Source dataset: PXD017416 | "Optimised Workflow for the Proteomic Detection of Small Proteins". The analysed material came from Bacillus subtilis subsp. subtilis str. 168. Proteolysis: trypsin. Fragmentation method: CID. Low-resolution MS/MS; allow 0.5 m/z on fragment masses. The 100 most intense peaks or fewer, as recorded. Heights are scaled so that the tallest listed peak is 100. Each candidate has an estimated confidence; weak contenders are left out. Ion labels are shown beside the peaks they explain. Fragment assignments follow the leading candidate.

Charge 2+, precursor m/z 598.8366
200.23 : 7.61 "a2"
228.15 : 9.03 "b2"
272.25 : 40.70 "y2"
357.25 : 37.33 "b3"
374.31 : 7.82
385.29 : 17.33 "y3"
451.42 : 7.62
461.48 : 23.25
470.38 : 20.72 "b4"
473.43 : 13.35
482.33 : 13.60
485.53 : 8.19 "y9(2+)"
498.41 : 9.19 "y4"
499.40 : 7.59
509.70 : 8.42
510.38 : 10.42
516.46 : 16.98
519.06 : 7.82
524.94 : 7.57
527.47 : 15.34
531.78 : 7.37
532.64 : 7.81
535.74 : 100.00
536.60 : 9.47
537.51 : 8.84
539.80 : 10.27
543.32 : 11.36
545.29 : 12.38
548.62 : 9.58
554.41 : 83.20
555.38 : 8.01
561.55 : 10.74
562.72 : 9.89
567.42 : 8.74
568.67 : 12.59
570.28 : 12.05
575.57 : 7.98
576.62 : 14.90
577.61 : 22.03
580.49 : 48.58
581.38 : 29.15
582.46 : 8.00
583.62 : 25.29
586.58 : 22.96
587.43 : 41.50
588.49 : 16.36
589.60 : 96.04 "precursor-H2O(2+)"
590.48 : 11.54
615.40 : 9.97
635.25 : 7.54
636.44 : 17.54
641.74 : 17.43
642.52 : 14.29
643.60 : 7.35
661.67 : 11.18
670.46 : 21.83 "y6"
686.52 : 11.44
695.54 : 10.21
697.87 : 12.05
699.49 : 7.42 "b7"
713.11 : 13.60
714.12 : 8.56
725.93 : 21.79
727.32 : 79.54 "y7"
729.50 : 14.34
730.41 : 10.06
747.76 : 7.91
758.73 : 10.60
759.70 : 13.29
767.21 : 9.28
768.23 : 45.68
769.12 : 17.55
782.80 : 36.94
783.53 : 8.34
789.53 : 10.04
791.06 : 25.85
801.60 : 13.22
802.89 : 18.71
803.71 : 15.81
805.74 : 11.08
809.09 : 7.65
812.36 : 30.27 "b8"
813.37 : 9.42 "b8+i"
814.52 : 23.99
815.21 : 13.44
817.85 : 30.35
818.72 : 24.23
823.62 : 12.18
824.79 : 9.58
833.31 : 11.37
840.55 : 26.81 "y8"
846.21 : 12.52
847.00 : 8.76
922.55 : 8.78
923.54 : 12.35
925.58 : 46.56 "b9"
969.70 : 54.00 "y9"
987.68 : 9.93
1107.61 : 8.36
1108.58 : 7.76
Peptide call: (+57.02)-AVEIGGDIIPR - 0.70 / something unlisted - 0.30